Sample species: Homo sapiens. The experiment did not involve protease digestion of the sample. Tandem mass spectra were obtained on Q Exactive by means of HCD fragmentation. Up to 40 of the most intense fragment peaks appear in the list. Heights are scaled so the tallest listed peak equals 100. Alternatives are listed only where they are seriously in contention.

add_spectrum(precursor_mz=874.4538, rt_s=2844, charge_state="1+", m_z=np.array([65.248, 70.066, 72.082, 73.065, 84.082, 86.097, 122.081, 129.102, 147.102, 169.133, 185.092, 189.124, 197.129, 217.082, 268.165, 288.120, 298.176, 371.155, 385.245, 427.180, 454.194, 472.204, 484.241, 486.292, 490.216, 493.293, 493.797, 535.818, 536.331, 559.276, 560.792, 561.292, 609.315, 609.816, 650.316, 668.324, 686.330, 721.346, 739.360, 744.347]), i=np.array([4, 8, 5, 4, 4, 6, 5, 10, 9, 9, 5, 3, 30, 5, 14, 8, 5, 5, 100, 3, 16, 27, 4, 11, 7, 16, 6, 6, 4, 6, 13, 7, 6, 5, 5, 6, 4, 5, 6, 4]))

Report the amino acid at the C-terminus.
It is valine (V).

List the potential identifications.
SEATTPVAV
Certainty: very high

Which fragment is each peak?
immonium P at 70.07; immonium V at 72.08; int PV-CO at 169.13; y2 at 189.12; int PV at 197.13; b2 at 217.08; int PVA at 268.17; b3 at 288.12; int TPV at 298.18; b4-H2O at 371.16; y4 at 385.25; b5-H2O at 472.20; y5 at 486.29; b5 at 490.22; b7-H2O at 668.32; b7 at 686.33; b8-H2O at 739.36

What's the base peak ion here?
The ion at m/z 385.245 is y4, corresponding to the last 4 residues (PVAV), charge 1+.

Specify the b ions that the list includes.
b2, b3, b5 and b7.